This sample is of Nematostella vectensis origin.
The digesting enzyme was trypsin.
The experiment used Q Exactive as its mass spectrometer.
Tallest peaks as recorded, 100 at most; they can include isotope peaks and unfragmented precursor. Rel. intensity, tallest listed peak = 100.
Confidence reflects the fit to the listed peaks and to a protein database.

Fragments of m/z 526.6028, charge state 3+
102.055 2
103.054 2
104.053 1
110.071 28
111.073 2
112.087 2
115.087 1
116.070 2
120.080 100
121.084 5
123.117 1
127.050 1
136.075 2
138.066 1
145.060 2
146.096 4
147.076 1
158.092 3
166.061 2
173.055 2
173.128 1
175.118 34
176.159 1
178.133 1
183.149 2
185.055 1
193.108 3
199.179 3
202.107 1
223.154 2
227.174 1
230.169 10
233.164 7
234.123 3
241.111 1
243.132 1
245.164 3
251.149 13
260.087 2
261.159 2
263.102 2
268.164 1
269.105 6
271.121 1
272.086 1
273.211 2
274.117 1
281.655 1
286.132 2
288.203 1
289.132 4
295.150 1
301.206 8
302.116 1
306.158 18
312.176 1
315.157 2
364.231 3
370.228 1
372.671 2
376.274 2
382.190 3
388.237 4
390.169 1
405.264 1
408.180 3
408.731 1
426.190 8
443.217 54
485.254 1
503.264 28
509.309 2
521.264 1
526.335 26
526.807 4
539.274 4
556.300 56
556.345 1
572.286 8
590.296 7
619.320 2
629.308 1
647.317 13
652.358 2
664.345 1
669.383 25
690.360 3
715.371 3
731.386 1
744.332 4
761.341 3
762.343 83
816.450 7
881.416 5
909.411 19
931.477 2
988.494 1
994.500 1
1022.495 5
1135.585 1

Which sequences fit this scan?
#1 (tmt)-ASDSGDFLLHMR - 0.99

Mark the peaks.
104.05 imm. M | 110.07 imm. H | 112.09 imm. R-NH3 | 120.08 imm. F | 121.08 imm. F isotope | 127.05 int(SG-H2O) | 145.06 int(SG) | 158.09 y(1)-NH3 | 173.06 int(GD) | 175.12 y(1) | 199.18 int(LL-CO) | 223.15 int(LH-CO) | 227.17 int(LL) | 230.17 tag ion | 233.16 int(FL-CO) | 241.11 int(HM-CO) | 251.15 int(LH) | 260.09 int(DSG) | 261.16 int(FL) | 263.10 int(DF) | 269.11 int(HM) | 273.21 a(1) | 289.13 y(2)-NH3 | 301.21 b(1) | 306.16 y(2) | 364.23 int(LLH) | 370.23 b(2)-H2O | 382.19 int(LHM) | 388.24 b(2) | 408.73 y(6)++ | 426.19 y(3)-NH3 | 443.22 y(3) | 485.25 b(3)-H2O | 503.26 b(3) | 539.27 y(4)-NH3 | 556.30 y(4) | 572.29 b(4)-H2O | 590.30 b(4) | 619.32 a(5) | 629.31 b(5)-H2O | 647.32 b(5) | 652.36 y(5)-NH3 | 669.38 y(5) | 744.33 b(6)-H2O | 762.34 b(6) | 816.45 y(6) | 881.42 a(7) | 909.41 b(7) | 931.48 y(7) | 988.49 y(8) | 994.50 a(8) | 1022.50 b(8) | 1135.59 b(9)